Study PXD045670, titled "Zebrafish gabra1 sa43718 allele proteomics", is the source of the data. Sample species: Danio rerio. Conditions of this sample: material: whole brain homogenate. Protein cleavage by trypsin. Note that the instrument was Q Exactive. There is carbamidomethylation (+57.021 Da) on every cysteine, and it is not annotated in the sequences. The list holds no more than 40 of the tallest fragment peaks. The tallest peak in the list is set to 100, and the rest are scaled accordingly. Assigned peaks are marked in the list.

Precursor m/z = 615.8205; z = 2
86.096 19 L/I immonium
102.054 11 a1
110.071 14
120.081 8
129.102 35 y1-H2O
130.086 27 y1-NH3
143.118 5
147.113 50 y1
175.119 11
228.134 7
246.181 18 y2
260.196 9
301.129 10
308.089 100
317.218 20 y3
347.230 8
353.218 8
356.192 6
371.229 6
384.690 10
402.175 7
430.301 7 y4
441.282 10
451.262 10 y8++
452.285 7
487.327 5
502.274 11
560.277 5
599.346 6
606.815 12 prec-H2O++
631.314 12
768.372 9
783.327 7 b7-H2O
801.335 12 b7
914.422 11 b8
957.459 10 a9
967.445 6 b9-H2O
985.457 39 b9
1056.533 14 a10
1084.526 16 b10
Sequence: EAEERGELAVK [firm]
Mods: none; Molecular formula: C51H87N15O20; Precursor mass error: +1.0 ppm; Bond coverage: 5 of 10